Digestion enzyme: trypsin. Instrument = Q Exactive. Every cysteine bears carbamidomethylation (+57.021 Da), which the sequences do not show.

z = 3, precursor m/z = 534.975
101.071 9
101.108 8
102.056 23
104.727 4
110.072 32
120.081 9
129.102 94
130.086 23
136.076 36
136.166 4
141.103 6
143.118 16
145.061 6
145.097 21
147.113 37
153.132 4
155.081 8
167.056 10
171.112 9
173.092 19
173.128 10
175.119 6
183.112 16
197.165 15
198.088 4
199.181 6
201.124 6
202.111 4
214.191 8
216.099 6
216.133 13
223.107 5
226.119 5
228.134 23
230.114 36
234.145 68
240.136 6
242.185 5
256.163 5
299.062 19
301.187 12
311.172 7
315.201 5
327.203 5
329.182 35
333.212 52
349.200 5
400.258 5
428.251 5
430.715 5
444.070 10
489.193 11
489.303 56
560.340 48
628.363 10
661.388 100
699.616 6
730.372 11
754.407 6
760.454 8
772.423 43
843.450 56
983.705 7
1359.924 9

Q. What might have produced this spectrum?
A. KIISGESGAVTAGVVSK [confident]

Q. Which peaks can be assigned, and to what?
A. {"661.39": "y7", "129.10": "y1-H2O", "234.15": "y2", "843.45": "b9", "489.30": "y5", "333.21": "y3", "560.34": "y6", "772.42": "b8", "147.11": "y1", "230.11": "int(TAG)", "329.18": "int(GAVT)", "130.09": "y1-NH3", "228.13": "int(GAV)", "102.06": "immonium E", "145.10": "int(TA-CO)", "173.09": "int(TA)", "183.11": "int(IS-H2O)", "143.12": "int(AV-CO)", "216.13": "y2-H2O", "173.13": "int(IS-CO)", "628.36": "b6", "171.11": "int(AV)", "214.19": "a2", "155.08": "int(TA-H2O)", "760.45": "y8", "101.11": "a1", "201.12": "int(IS)", "754.41": "b8-H2O", "216.10": "int(SGA)", "145.06": "int(SG)", "349.20": "b7-H2O 2+", "327.20": "int(AGVV)", "242.19": "b2", "315.20": "y3-H2O", "256.16": "int(GVV)", "198.09": "int(SGA-H2O)"}

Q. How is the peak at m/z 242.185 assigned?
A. That's b2 at m/z 242.185, in other words the first 2 residues (KI), charge 1+.

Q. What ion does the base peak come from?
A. The ion observed at m/z 661.388 is y7. It represents the last 7 residues (TAGVVSK), charge 1+.

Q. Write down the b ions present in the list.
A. b2, b6, b8 and b9.

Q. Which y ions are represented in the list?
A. y1, y2, y3, y5, y6, y7 and y8.